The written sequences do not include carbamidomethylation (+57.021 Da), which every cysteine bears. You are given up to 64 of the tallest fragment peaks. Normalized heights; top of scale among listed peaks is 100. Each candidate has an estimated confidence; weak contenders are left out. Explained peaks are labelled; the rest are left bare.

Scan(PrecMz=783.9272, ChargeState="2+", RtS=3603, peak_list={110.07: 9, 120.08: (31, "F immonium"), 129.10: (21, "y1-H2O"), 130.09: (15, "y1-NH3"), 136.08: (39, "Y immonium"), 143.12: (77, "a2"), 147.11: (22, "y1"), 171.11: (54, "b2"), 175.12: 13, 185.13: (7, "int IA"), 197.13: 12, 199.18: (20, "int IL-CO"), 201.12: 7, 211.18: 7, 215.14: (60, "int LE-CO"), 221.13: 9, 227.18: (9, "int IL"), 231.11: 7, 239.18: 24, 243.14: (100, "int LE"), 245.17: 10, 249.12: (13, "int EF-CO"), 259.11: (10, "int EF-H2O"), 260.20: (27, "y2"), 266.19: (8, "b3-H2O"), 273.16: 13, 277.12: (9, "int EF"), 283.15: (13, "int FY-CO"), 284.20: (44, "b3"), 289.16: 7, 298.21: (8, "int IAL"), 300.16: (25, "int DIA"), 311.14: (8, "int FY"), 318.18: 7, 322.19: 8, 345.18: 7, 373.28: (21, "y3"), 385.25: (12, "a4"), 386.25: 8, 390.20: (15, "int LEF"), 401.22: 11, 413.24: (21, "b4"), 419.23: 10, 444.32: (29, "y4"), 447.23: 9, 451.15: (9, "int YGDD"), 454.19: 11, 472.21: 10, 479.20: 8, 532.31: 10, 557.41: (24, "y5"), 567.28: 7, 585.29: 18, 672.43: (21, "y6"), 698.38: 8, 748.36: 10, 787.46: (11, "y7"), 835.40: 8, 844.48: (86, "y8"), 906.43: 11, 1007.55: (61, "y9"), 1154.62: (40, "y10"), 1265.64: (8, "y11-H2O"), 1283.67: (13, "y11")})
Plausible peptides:
1. GILEFYGDDIALLK (very high)
Theoretical neutral mass: 1565.8341 Da
Intensity explained: 78%
From protein: Complement C2 (C2, P06681)
Residues: 553-566
Taxon: Homo sapiens
Order taken from the database: G1-I2

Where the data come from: The analysed material came from Homo sapiens. For these spectra the fragmentation method was HCD.